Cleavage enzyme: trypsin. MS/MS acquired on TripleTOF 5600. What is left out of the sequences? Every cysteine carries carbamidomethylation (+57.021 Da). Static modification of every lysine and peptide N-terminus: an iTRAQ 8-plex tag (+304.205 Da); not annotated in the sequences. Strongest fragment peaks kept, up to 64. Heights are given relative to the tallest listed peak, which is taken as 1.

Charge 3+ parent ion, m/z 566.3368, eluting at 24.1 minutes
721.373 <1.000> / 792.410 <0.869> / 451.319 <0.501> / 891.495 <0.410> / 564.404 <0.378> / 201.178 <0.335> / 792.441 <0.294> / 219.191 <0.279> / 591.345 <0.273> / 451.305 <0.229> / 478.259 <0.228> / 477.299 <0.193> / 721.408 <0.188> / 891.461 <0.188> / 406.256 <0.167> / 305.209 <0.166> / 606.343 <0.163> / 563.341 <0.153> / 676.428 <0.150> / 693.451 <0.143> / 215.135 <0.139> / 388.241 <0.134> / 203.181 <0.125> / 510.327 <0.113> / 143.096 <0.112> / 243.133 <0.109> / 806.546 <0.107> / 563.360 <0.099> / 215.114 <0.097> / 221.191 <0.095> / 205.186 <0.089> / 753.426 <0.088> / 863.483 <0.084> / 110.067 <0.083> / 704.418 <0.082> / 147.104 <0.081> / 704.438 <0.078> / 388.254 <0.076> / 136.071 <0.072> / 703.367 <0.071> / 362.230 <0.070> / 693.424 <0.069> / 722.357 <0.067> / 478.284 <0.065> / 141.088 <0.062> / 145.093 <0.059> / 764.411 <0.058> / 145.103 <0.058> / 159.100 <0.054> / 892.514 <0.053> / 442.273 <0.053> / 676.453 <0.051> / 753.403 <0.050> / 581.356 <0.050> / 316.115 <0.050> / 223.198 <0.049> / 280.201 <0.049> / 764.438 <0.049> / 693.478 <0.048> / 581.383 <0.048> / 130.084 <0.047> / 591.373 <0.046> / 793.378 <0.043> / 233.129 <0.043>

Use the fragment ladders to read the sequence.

From precursor m/z 566.3368 and charge 3+, the neutral mass comes to 1695.989 Da.

The y ladder begins at 19.018 (water plus a proton) and is read from the C-terminus:
y1 451.319: +432.301 = K(+304.21)
y2 564.404: +113.085 = L/I
y3 693.451: +129.047 = E
MH+ exceeds the last y ion by 1003.54, corresponding to a gap that this step does not resolve

b-ion ladder, read starting at the N-terminus, from a single proton (1.007):
b1 406.256: +405.249 = T with the terminal +304.21
b2 477.299: +71.043 = A
b3 606.343: +129.044 = E
b4 721.373: +115.030 = D
b5 792.410: +71.037 = A
b6 891.461: +99.051 = V

Between the cleavages of b 891.461 and y 693.451, by the precursor mass: 113.09 = L/I

The peptide assignment is TAEDAVLELK, for which the calculated mass is 1695.987 Da. The mass differences alone cannot distinguish L from I.

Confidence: 99%
Annotated peaks:
mz,ion
243.133,int. LE
316.115,int. AED
406.256,b1
451.319,y1
477.299,b2
564.404,y2
606.343,b3
676.428,y3-NH3
693.451,y3
703.367,b4-H2O
721.373,b4
764.411,a5
792.410,b5
863.483,a6
891.461,b6